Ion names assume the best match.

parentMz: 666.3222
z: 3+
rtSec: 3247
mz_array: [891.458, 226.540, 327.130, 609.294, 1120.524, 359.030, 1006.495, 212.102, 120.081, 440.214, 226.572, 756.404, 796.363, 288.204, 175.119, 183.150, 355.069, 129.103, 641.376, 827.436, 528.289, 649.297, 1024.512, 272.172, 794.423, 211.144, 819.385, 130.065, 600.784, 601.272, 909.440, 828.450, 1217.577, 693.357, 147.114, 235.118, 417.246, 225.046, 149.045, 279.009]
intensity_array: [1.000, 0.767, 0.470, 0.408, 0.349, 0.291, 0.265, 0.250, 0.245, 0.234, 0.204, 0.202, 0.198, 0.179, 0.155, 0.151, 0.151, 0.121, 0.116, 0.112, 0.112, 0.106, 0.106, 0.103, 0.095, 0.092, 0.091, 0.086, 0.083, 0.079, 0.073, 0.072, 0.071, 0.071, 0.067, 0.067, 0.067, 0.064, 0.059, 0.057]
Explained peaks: 120.081 (imm F) | 175.119 (y1) | 235.118 (b2) | 272.172 (y2) | 528.289 (y4) | 641.376 (y5) | 649.297 (b6) | 756.404 (y6) | 796.363 (b7) | 827.436 (y7) | 909.440 (b8) | 1024.512 (y9-CH4SO)
Peptide call: HPADDIFINM[Oxidation]ADIQQPR
Confidence: 99%
Not ruled out: n/a
Modified residues: oxidation on M10 | Theoretical neutral mass: 1995.9473 Da | Bonds covered: 10 of 16 | Observed mass: 1995.945 Da

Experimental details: Species of origin: Fomitopsis pinicola. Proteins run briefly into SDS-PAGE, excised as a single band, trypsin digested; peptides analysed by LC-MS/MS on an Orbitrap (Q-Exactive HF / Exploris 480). Enzymatic digestion was performed using trypsin. Acquisition instrument: Orbitrap Exploris 480.